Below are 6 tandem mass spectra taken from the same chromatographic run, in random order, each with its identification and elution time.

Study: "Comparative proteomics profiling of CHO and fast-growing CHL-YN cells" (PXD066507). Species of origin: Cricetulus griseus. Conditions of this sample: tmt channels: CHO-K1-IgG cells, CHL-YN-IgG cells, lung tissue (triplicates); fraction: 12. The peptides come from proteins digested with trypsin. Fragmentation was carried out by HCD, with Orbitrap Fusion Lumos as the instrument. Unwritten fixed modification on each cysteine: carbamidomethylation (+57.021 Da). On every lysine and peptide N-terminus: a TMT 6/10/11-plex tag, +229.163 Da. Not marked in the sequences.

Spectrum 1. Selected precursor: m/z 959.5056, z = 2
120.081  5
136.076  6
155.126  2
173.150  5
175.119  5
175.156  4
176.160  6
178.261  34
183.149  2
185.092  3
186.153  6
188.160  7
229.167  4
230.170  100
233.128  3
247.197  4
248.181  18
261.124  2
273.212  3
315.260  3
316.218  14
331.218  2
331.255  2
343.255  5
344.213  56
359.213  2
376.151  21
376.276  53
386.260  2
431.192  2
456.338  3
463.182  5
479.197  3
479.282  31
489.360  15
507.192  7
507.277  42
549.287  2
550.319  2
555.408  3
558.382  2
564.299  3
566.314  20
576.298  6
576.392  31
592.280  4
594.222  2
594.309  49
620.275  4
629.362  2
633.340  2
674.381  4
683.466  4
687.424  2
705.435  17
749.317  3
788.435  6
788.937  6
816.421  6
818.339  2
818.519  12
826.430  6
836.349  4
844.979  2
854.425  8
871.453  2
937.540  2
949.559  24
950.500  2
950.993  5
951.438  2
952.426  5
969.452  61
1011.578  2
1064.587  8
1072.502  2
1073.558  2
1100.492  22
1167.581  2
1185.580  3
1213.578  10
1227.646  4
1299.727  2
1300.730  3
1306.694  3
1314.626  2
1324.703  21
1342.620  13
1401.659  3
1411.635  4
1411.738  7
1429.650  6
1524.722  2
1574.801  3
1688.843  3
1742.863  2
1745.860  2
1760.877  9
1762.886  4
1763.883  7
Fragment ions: 136.076: imm Y, 185.092: int(SP), 230.170: whole tag, 233.128: int(PY-CO), 261.124: int(PY), 316.218: a1, 344.213: b1, 376.151: int(PYD), 376.276: y1, 463.182: int(SPYD), 479.282: a2, 489.360: y2, 507.192: int(PYDM), 507.277: b2, 558.382: y3-H2O, 566.314: a3, 576.298: b3-H2O, 576.392: y3, 594.309: b3, 620.275: int(PYDML), 687.424: y4-H2O, 705.435: y4, 749.317: int(PYDMLE), 818.519: y5, 826.430: a5, 854.425: b5, 949.559: y6, 950.500: parent-H2O++, 950.993: parent-NH3++, 951.438: b6-H2O, 952.426: b6-NH3, 969.452: b6, 1064.587: y7, 1072.502: a7, 1100.492: b7, 1185.580: a8, 1213.578: b8, 1227.646: y8, 1306.694: y9-H2O, 1314.626: a9, 1324.703: y9, 1342.620: b9, 1401.659: a10, 1411.635: b10-H2O, 1411.738: y10, 1429.650: b10, 1524.722: b11-H2O, 1574.801: y11
Putative peptide: NYSPYDMLESIK
Match confidence: confident, 99%
Eluted at 70.9 min

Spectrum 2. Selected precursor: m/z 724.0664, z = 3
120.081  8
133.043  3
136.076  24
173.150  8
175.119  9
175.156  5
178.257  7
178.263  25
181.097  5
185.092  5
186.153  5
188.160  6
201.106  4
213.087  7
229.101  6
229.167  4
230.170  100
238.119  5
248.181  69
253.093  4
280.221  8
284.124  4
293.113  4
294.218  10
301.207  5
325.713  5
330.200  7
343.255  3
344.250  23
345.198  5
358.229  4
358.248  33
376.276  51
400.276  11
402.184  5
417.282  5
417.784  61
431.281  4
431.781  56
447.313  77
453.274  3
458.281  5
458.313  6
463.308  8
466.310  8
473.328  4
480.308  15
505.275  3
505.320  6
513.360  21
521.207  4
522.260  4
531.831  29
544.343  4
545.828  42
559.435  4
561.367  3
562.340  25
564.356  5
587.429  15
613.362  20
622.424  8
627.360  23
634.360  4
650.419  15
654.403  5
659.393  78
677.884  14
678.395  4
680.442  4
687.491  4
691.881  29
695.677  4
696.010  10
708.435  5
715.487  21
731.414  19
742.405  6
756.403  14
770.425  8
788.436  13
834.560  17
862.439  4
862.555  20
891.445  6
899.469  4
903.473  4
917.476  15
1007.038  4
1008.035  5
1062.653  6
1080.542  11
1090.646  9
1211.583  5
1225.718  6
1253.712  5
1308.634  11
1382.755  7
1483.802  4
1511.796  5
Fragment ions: 120.081: imm F, 136.076: imm Y, 185.092: int(PD-CO), 201.106: int(PM-CO), 213.087: int(PD), 229.101: int(PM), 230.170: whole tag, 284.124: int(PDA), 293.113: int(YE), 294.218: b1++, 330.200: y4++, 358.248: b2++, 376.276: y1, 431.781: b3++, 447.313: y2, 480.308: b4++, 521.207: int(PMYE), 545.828: b5++, 559.435: a1, 562.340: y3, 587.429: b1, 627.360: b6++, 659.393: y4, 687.491: a2, 691.881: b7++, 715.487: b2, 756.403: b8++, 770.425: y5-H2O, 788.436: y5, 834.560: a3, 862.439: b10++, 862.555: b3, 899.469: y6-H2O, 917.476: y6, 1062.653: a5, 1080.542: y7, 1090.646: b5, 1211.583: y8, 1225.718: a6, 1253.712: b6, 1308.634: y9, 1382.755: b7, 1483.802: a8, 1511.796: b8
Putative peptide: KQFPMYEEPDAK
Match confidence: confident, 99%
Eluted at 51.9 min

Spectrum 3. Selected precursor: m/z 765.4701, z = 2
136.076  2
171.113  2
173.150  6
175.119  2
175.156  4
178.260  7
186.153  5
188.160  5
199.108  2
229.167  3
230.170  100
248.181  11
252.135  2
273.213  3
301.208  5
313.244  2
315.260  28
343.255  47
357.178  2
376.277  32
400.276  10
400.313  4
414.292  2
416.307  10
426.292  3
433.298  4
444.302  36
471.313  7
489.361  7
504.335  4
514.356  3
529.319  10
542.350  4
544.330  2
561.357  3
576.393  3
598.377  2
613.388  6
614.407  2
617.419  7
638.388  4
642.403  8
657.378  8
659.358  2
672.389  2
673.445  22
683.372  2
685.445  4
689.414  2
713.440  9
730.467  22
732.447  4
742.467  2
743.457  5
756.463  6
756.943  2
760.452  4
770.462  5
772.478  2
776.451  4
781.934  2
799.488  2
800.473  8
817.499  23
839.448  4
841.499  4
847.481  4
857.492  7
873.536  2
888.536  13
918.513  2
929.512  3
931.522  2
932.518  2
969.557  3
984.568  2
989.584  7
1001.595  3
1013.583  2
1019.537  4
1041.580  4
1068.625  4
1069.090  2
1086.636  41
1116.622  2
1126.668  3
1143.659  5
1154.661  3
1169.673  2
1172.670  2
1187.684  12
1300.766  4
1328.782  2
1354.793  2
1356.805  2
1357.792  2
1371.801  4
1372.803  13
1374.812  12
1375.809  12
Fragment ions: 171.113: int(TP-CO), 199.108: int(TP), 230.170: whole tag, 315.260: a1, 343.255: b1, 357.178: int(PTAS), 376.277: y1, 416.307: a2, 426.292: b2-H2O, 444.302: b2, 489.361: y2, 576.393: y3, 614.407: a4, 642.403: b4, 673.445: y4, 685.445: a5, 713.440: b5, 730.467: y5, 756.463: parent-H2O++, 772.478: a6, 799.488: y6-H2O, 800.473: b6, 817.499: y6, 857.492: b7, 888.536: y7, 989.584: y8, 1013.583: a9, 1041.580: b9, 1068.625: y9-H2O, 1086.636: y9, 1126.668: a10, 1154.661: b10, 1169.673: y10-H2O, 1187.684: y10
Putative peptide: LTPTASGPSLK
Match confidence: confident, 99%
Eluted at 49.6 min

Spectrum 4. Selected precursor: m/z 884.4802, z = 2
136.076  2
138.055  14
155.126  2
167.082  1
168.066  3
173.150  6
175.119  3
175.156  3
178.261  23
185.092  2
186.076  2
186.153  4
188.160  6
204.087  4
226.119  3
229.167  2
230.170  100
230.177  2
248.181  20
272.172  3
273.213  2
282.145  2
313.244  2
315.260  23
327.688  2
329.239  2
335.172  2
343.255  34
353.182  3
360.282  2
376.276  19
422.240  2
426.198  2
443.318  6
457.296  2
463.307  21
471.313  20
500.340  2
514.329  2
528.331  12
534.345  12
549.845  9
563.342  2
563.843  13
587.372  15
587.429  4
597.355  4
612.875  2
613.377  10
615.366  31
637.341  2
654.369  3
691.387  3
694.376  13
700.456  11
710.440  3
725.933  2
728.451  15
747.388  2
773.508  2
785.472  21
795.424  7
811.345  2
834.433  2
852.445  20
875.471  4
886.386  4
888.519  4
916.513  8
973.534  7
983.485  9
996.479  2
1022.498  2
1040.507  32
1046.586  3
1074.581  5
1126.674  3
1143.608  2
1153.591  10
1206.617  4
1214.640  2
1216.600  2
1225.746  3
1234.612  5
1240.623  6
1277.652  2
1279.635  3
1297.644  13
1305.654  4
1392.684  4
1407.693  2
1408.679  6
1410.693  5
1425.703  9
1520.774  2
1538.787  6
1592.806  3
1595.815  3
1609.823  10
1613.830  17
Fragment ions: 230.170: whole tag, 315.260: a1, 343.255: b1, 376.276: y1, 443.318: a2, 463.307: y2, 471.313: b2, 500.340: a3, 528.331: b3, 534.345: y3, 587.372: a4, 597.355: b4-H2O, 615.366: b4, 694.376: y4, 700.456: a5, 710.440: b5-H2O, 728.451: b5, 785.472: b6, 795.424: y5, 834.433: y6-H2O, 852.445: y6, 875.471: parent-H2O++, 888.519: a7, 916.513: b7, 973.534: b8, 983.485: y7, 1022.498: y8-H2O, 1040.507: y8, 1046.586: a9, 1074.581: b9, 1153.591: y9, 1206.617: a10, 1216.600: b10-H2O, 1234.612: b10, 1240.623: y10, 1277.652: a11, 1279.635: y11-H2O, 1297.644: y11, 1305.654: b11, 1392.684: b12, 1407.693: y12-H2O, 1408.679: y12-NH3, 1425.703: y12
Putative peptide: LQGSIGMGTCASK
Match confidence: confident, 99%
Eluted at 50.0 min

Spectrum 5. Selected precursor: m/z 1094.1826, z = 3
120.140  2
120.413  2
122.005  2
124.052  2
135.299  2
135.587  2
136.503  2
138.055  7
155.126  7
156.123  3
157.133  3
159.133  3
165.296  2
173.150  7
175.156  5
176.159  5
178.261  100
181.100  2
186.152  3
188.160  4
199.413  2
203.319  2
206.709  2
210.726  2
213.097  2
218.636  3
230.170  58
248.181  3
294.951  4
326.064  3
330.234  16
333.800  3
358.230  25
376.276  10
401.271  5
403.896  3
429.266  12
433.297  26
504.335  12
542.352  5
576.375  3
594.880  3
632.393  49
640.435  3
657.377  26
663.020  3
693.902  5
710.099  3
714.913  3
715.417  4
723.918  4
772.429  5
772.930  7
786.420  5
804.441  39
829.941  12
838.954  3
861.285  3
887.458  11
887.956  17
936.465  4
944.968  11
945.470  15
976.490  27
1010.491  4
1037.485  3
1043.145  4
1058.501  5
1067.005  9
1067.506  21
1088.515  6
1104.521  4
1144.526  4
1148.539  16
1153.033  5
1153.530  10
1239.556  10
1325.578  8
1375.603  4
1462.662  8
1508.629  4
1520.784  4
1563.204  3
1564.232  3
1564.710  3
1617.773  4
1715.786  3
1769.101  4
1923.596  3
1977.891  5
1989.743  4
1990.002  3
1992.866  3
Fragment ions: 230.170: whole tag, 330.234: a1, 358.230: b1, 376.276: y1, 401.271: a2, 429.266: b2, 433.297: y2, 504.335: y3, 542.352: b3, 632.393: y5, 657.377: b4, 714.913: b8++, 715.417: int(LDEK), 772.429: b9++, 772.930: b9++ isotope, 786.420: b5, 804.441: y7, 829.941: b10++, 887.458: b11++, 887.956: b11++ isotope, 944.968: b12++, 945.470: b12++ isotope, 976.490: y9, 1067.005: b14++, 1067.506: b14++ isotope, 1088.515: parent-NH3+++, 1148.539: y11, 1153.033: b16++, 1153.530: b16++ isotope, 1239.556: y20-NH3++
Putative peptide: QALDEKERDDDDEDGDGDGDGAAGK
Match confidence: confident, 99%
Eluted at 37.5 min

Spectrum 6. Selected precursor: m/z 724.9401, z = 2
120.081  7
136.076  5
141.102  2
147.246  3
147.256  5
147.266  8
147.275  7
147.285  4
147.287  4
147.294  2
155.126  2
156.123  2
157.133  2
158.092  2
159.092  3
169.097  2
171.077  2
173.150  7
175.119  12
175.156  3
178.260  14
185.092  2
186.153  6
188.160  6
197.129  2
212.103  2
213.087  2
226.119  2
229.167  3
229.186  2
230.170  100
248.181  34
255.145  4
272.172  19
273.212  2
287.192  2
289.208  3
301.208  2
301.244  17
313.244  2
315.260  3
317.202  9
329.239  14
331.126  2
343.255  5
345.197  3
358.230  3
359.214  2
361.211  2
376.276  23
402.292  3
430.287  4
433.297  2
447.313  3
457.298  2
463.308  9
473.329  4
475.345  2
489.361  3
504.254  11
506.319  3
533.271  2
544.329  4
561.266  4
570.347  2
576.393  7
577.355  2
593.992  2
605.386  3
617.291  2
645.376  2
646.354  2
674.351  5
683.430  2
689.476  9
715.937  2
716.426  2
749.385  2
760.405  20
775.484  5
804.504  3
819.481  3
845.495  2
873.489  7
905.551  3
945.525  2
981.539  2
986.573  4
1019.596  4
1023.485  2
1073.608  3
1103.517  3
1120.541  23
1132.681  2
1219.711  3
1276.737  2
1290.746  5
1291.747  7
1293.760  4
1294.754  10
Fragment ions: 230.170: whole tag, 289.208: a1, 317.202: b1, 331.126: int(NTD), 376.276: y1, 402.292: a2, 430.287: b2, 463.308: y2, 544.329: b3, 576.393: y3, 645.376: b4, 689.476: y4, 715.937: parent-H2O++, 716.426: parent-NH3++, 760.405: b5, 804.504: y5, 845.495: a6, 873.489: b6, 905.551: y6, 986.573: b7, 1019.596: y7, 1073.608: b8, 1132.681: y8
Putative peptide: SINTDILSK
Match confidence: confident, 99%
Eluted at 56.6 min